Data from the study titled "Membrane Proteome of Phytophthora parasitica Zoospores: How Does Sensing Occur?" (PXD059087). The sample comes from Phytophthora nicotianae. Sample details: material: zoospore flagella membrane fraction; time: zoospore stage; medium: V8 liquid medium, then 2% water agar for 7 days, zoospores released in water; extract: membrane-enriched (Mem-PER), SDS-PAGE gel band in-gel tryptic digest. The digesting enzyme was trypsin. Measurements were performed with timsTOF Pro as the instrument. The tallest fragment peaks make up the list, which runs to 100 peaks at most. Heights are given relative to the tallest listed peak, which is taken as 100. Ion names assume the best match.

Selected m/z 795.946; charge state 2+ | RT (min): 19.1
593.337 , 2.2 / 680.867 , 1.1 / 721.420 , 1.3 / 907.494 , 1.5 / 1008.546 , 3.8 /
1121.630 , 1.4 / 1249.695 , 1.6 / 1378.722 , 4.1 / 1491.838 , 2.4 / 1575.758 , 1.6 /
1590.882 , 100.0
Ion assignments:
  593.337 y(5)+
  721.420 y(6)+ +K
  907.494 y(8)+ +GQ(deam)
  1008.546 y(9)+ +T
  1121.630 y(10)+ +L
  1249.695 y(11)+ +Q
  1378.722 y(12)+ +E
  1491.838 y(13)+ +L
  680.867 y(12)-H2O++
  1590.882 precursor+
Interpretation: VLEQLTGQ(deam)KPVYSK
Chance of being right: 0.85
Mods: deamidation on Q8
Chemical formula: C72H119N17O23
Share of listed intensity explained: 99%
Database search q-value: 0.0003
Order taken from the database: G7-Q8, P10-K14